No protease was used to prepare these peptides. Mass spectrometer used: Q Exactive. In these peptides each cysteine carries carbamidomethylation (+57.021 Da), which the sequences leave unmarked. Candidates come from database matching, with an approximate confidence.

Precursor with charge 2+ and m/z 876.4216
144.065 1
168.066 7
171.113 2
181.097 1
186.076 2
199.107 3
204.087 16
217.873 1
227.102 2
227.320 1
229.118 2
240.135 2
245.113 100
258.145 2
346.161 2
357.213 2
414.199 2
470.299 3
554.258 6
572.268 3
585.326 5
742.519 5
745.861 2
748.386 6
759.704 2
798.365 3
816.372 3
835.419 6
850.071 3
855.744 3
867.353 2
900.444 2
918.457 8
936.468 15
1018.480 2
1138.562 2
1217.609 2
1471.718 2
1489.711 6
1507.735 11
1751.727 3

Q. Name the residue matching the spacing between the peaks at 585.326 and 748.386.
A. The residue matching the gap of 163.060 is tyrosine (Y), residue mass 163.063.

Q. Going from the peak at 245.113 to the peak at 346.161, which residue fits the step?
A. Peak-to-peak difference 101.048; matches threonine (T), residue mass 101.048.

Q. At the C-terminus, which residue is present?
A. Glutamate (E)

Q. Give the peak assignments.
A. y2 +PE = 245.113; y3 +T = 346.161; y8 = 816.372; b2 +KE = 258.145; b3 +V = 357.213; b4 +L = 470.299; b5 +D = 585.326; b6 +Y = 748.386; b7 +S = 835.419; b8 +T = 936.468; b14 = 1507.735; y2-H2O = 227.102; y8-H2O = 798.365; b2-H2O = 240.135; b8-H2O = 918.457; b11-H2O = 1217.609; b14-H2O = 1489.711; b14-NH3++ = 745.861; int TP-CO = 171.113; int TP-H2O = 181.097; int TP = 199.107; int EV = 229.118; int PTTN = 414.199; int PTTNGT = 572.268

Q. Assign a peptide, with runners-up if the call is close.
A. KEVLDYSTPTTNGTPE (99%)

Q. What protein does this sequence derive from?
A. Signal recognition particle receptor subunit alpha (Srpra, Q9DBG7, Mus musculus), residues 255 to 270.